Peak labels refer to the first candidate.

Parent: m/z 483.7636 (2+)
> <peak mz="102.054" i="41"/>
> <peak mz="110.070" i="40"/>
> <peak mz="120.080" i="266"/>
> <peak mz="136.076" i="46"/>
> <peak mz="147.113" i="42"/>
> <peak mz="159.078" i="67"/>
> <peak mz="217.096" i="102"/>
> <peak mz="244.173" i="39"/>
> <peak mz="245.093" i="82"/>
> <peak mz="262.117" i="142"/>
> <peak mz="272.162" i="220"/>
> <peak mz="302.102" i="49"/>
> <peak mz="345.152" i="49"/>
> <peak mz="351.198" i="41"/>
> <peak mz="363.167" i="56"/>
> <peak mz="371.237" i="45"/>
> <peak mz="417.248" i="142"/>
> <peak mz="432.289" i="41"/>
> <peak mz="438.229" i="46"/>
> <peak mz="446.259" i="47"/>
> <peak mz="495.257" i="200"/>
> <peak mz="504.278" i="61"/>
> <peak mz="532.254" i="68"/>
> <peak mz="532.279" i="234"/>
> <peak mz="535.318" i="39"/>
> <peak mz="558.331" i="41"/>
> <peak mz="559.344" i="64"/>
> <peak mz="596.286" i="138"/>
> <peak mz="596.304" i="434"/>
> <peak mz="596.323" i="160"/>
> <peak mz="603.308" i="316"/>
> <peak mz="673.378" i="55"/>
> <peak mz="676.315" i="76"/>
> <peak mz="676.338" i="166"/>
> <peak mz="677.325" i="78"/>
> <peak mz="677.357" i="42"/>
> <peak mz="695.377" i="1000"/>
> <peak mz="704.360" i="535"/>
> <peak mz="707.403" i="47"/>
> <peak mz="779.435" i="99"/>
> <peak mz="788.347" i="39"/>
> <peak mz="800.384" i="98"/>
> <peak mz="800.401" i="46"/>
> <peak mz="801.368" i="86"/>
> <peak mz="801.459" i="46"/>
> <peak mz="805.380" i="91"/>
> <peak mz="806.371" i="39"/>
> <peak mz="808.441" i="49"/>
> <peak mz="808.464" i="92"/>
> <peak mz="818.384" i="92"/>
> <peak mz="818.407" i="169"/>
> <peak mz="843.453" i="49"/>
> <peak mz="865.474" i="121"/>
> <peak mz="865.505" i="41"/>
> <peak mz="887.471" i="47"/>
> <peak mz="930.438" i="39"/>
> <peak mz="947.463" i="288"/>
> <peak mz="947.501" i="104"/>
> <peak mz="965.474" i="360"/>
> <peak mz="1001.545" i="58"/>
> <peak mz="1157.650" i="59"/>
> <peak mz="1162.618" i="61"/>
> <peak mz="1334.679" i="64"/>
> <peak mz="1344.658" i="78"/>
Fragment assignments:
695.377,y7
596.304,y6
120.080,immonium F
272.162,b3
495.257,y5
865.474,y9
808.464,y8
159.078,b2
438.229,y4
147.113,y1
677.357,y7-H2O
351.198,y3
Call: TGIVTGSGFK
Match confidence: fairly confident
Mods: none | Calculated monoisotopic mass: 965.5182 Da | Cleavages seen: 8 of 9 | Neutral mass: 965.513 Da | Residues whose order the peaks leave open: G8-F9

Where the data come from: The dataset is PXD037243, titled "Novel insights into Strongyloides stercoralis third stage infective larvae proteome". The material is from Strongyloides stercoralis. Recorded for this sample: material: infective third-stage larvae (iL3); time: 3 days agar plate culture; extract: RapiGest SF in TEAB lysate, tryptic digest. Protein cleavage by trypsin. The data come from TripleTOF 5600.